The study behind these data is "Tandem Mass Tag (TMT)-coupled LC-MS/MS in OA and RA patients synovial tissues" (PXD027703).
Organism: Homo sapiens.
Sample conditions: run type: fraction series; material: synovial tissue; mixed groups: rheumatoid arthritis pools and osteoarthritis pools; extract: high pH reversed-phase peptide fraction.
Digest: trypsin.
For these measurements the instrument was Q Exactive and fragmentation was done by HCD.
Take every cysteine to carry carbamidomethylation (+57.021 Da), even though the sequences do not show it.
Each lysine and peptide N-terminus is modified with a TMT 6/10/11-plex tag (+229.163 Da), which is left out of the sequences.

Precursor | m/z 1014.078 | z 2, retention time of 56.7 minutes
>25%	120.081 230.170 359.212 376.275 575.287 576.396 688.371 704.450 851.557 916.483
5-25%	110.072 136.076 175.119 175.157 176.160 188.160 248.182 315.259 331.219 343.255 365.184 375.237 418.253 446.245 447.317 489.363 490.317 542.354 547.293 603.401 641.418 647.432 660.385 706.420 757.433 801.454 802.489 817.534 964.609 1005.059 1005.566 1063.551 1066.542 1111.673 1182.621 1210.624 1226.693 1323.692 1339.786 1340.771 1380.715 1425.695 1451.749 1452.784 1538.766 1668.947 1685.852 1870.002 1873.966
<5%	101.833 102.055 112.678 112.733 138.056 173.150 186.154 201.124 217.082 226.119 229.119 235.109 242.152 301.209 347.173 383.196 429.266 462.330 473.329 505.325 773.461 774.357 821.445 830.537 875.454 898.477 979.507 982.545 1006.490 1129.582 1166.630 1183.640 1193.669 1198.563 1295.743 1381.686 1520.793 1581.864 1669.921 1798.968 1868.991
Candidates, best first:
* ESEIIDFFLGASLK - near certain, 99%
Modified residues: only the fixed ones | Molecular formula: C89[13C]8H153N17[15N]2O27 | Calculated monoisotopic mass: 2026.1392 Da | Intensity explained: 63% | Cleavages seen: 13 of 13 | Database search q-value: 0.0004 | Protein's organism: Homo sapiens | Observed mass: 2026.141 Da
Ion assignments: immonium E 102.06, immonium F 120.08, int. SL 201.12, int. SE 217.08, int. ID 229.12, cleaved tag 230.17, int. LGA 242.15, a1 331.22, b1 359.21, y1 376.28, a2 418.25, b2 446.25, y2 489.36, a3 547.29, b3 575.29, y3 576.40, y4 647.43, b4 688.37, y5 704.45, a5 773.46, b5 801.45, y6 817.53, b6-H2O 898.48, b6 916.48, y7 964.61, prec-H2O^2 1005.06, prec-NH3^2 1005.57, b7 1063.55, y8 1111.67, a8 1182.62, b8 1210.62, y9 1226.69, b9 1323.69, y10 1339.79, b10 1380.72, b11 1451.75, b12-H2O 1520.79, y13 1668.95
Probably co-isolated: LFIGGLSFETTEESLR, 2+, precursor 1014.55. Ions: y1 175.12, y3 375.24, b6 830.54, b9 1193.67, y10 1198.56, y13 1425.70, y14 1538.77